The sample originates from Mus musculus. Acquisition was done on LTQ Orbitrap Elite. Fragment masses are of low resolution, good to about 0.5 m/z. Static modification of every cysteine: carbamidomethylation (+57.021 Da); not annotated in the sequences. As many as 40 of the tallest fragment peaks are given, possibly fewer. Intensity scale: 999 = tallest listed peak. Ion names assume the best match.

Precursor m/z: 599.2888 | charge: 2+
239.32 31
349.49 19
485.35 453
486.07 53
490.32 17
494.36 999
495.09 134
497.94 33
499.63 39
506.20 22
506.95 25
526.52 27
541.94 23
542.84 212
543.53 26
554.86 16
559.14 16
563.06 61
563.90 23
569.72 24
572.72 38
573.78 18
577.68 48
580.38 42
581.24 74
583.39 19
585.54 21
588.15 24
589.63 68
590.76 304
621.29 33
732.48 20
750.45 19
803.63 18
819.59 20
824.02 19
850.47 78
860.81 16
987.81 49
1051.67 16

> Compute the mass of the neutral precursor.
1196.563 Da, obtained as 2 × (m/z − 1.00728).

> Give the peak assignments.
m/z 485.35: y8-H2O 2+
m/z 494.36: y8 2+
m/z 542.84: y9 2+
m/z 590.76: prec-H2O 2+
m/z 621.29: y5
m/z 732.48: y6-NH3
m/z 850.47: y7

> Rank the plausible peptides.
IPHTQGQCEK
Conf.: 99%
Could also be: none close

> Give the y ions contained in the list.
y5, y7, y8 and y9.

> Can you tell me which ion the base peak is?
m/z 494.36, ion y8 2+, the last 8 residues (HTQGQCEK), charge 2+.

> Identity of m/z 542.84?
Ion: y9 2+. m/z: 542.84. Corresponds to the last 9 residues (PHTQGQCEK), charge 2+.